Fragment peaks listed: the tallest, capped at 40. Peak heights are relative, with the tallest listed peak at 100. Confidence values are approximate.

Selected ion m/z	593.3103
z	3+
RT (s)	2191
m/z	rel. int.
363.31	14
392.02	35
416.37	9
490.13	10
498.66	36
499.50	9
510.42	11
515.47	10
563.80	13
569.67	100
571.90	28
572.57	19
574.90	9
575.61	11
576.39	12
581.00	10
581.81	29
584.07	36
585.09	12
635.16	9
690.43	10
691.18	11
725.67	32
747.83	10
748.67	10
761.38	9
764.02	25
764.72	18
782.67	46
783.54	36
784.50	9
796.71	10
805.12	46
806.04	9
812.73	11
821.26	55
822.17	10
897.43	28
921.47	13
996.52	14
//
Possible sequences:
- HNEETGDNVGPLVLKR - 99%
Calculated mass: 1776.9119 Da; Error: -1.6 ppm; Cleavages seen: 9 of 15; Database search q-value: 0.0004; Protein: CDGSH iron-sulfur domain-containing protein 2 homologue (CGI_10021849, K1RGS5); Protein positions: 113-128; Protein's organism: Magallana gigas; Measured neutral mass: 1776.909 Da; Order taken from the database: T5-D7, P11-L12, L14-R16
Ion assignments: 416.37: y3; 515.47: y4; 725.67: y6; 782.67: y7; 392.02: y7^2+; 498.66: y9^2+; 635.16: y12^2+; 764.02: y14^2+; 821.26: y15^2+; 510.42: b4; 897.43: b8; 996.52: b9; 363.31: b3-18 or y6^2+

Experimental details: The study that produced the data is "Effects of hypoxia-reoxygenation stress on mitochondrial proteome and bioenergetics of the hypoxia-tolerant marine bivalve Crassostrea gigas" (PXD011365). Taxon: Magallana gigas. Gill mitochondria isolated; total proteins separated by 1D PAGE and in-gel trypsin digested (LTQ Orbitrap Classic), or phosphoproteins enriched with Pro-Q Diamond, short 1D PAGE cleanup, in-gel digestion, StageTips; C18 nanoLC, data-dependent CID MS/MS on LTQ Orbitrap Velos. Enzymatic digestion was performed using trypsin. The method of fragmentation was CID. Fragment tolerance: 0.5 m/z.